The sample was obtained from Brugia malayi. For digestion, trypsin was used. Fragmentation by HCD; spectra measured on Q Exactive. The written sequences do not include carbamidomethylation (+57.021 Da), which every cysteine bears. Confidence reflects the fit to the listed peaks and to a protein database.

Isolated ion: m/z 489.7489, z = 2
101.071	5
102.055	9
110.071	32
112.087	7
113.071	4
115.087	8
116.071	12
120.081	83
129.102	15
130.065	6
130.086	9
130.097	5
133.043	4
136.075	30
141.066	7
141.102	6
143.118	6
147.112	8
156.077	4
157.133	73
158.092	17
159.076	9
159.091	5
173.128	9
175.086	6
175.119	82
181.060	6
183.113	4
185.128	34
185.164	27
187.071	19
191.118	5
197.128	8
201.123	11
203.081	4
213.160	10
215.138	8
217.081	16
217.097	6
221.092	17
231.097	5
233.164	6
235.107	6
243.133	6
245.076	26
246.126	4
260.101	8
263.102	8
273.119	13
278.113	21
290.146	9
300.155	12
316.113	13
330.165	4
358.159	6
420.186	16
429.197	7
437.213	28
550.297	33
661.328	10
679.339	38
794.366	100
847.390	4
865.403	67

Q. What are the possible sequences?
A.
#1 IADEIFDR 99%

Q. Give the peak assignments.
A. 102.06 = imm E; 112.09 = imm R-17; 120.08 = imm F; 157.13 = a2; 158.09 = y1-17; 159.08 = internal AD-28; 175.12 = y1; 185.13 = b2; 187.07 = internal AD; 215.14 = internal EI-28; 217.08 = internal DE-28; 235.11 = internal FD-28; 243.13 = internal EI; 245.08 = internal DE; 263.10 = internal FD; 273.12 = y2-17; 290.15 = y2; 300.16 = b3; 316.11 = internal ADE; 358.16 = internal DEI; 420.19 = y3-17; 429.20 = b4; 437.21 = y3; 550.30 = y4; 661.33 = y5-18; 679.34 = y5; 794.37 = y6; 847.39 = y7-18; 865.40 = y7

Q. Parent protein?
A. RNA polymerase II-associated factor 1 homolog (Bm4046, A0A7I4NLL7), residues 79 to 86; the same sequence is also encoded elsewhere (other genes: 1).

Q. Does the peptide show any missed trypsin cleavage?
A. There are none.